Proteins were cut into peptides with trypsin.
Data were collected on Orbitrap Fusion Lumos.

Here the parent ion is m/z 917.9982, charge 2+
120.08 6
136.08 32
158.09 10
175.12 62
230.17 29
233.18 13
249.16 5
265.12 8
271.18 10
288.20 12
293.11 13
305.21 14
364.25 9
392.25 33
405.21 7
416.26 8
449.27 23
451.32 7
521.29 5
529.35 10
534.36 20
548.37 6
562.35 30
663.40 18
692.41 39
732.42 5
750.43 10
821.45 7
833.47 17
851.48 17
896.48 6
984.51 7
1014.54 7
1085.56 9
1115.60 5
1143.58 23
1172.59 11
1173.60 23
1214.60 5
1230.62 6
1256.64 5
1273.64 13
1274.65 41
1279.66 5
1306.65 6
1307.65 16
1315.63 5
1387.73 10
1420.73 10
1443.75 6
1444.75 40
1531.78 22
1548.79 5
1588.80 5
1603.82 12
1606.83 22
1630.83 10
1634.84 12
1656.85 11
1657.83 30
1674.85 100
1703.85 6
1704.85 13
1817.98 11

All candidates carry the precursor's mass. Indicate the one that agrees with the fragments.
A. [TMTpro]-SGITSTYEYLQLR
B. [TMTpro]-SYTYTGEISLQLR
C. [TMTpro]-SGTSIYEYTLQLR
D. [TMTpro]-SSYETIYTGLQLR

A, [TMTpro]-SGITSTYEYLQLR. b and y ion matches: 20 for A, 7 for B, 10 for C and 7 for D.

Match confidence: high
Annotation: 136.08 [immonium Y]; 158.09 [y1-NH3]; 175.12 [y1]; 265.12 [internal TY]; 271.18 [y2-NH3]; 288.20 [y2]; 293.11 [internal YE]; 305.21 [tag ion]; 364.25 [a1]; 392.25 [b1]; 405.21 [internal YLQ]; 416.26 [y3]; 449.27 [b2]; 529.35 [y4]; 534.36 [a3]; 562.35 [b3]; 663.40 [b4]; 692.41 [y5]; 732.42 [b5-H2O]; 750.43 [b5]; 821.45 [y6]; 833.47 [b6-H2O]; 851.48 [b6]; 984.51 [y7]; 1014.54 [b7]; 1085.56 [y8]; 1115.60 [a8]; 1143.58 [b8]; 1172.59 [y9]; 1273.64 [y10]; 1306.65 [b9]; 1443.75 [y12]